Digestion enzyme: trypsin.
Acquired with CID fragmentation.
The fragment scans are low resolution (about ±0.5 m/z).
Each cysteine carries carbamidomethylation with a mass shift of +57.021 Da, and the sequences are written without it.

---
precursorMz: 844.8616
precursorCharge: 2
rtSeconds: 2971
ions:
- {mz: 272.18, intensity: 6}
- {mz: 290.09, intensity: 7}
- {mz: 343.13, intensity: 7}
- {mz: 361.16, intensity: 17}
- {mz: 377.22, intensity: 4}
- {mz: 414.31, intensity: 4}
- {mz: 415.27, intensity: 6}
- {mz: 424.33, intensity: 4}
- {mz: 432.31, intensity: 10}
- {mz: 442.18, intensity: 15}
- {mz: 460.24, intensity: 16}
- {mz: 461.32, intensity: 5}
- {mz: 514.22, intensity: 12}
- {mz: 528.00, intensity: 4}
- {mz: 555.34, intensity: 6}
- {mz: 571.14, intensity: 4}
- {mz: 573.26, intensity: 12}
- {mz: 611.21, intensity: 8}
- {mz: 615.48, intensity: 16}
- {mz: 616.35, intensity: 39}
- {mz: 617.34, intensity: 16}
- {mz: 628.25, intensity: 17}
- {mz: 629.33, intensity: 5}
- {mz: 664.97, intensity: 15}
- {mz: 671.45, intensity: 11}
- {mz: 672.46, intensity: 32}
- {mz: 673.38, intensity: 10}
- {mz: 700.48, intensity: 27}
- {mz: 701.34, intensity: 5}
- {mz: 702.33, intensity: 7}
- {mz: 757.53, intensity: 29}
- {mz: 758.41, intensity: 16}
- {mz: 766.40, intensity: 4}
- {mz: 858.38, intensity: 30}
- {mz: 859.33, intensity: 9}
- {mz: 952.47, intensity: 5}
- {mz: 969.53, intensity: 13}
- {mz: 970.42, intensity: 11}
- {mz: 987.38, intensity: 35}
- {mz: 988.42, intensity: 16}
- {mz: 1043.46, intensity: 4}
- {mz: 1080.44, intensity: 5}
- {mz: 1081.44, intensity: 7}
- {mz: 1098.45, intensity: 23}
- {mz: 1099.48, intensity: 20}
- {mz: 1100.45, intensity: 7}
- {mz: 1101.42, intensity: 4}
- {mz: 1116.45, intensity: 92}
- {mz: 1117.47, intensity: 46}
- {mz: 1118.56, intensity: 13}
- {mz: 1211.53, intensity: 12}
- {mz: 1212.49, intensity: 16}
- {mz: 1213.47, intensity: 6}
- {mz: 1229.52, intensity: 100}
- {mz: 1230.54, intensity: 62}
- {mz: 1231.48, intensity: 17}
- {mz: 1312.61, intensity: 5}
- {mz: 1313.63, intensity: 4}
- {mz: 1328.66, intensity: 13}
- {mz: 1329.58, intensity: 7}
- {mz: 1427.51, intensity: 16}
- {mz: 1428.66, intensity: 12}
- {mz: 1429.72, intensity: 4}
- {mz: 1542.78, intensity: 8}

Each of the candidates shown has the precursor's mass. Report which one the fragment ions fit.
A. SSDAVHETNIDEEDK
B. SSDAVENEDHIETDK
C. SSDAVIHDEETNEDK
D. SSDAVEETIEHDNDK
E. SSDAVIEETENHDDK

SSDAVIEETENHDDK, labeled E.

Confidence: 0.90
What each peak is: 377.22 [y3], 514.22 [y4], 628.25 [y5], 858.38 [y7], 987.38 [y8], 1116.45 [y9], 1229.52 [y10], 615.48 [y10++], 1328.66 [y11], 664.97 [y11++], 700.48 [y12++], 290.09 [b3], 361.16 [b4], 460.24 [b5], 573.26 [b6], 702.33 [b7], 1312.61 [b12], 1427.51 [b13], 1542.78 [b14], 611.21 [y5-NH3], 1098.45 [y9-H2O], 1211.53 [y10-H2O], 1212.49 [y10-NH3], 272.18 [b3-H2O], 343.13 [b4-H2O], 442.18 [b5-H2O], 555.34 [b6-H2O], 1043.46 [b10-H2O], 432.31 [a5], 461.32 [b5 M+1], 629.33 [y5 M+1], 859.33 [y7 M+1], 988.42 [y8 M+1], 1117.47 [y9 M+1], 1213.47 [y10-NH3 M+1], 1230.54 [y10 M+1], 1313.63 [b12 M+1], 1329.58 [y11 M+1], 1428.66 [b13 M+1]